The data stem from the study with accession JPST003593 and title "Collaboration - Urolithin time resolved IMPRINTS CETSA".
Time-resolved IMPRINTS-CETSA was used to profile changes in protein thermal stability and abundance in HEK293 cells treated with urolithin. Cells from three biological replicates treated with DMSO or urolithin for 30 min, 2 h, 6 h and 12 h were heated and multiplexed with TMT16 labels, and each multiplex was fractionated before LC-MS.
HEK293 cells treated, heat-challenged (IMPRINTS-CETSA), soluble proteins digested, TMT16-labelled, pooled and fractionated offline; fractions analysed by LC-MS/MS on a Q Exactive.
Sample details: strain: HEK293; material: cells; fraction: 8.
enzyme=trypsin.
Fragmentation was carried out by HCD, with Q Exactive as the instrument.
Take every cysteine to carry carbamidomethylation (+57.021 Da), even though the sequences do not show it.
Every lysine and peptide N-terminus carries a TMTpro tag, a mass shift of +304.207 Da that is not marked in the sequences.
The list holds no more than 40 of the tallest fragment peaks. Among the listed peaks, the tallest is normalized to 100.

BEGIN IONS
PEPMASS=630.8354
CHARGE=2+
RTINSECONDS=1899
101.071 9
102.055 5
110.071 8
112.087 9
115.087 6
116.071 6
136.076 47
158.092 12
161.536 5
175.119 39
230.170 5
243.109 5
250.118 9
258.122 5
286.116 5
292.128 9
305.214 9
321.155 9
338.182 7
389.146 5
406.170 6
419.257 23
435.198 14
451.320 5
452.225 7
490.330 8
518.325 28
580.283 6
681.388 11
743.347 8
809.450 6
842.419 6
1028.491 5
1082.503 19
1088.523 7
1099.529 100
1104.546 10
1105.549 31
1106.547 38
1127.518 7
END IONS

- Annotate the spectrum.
  175.119 -> y1; 338.182 -> y2; 452.225 -> y3; 580.283 -> y4; 743.347 -> y5; 842.419 -> y6; 419.257 -> b1; 518.325 -> b2; 681.388 -> b3; 809.450 -> b4; 158.092 -> y1-NH3; 321.155 -> y2-NH3; 435.198 -> y3-NH3; 490.330 -> a2; 243.109 -> int(QN); 292.128 -> int(YQ); 406.170 -> int(YQN); 101.071 -> imm(Q); 112.087 -> imm(R-NH3); 136.076 -> imm(Y); 305.214 -> intact tag

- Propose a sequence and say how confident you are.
  NVYQNYR, probability 99%

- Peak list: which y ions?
  y1, y2, y3, y4, y5 and y6.

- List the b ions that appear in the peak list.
  b1, b2, b3 and b4.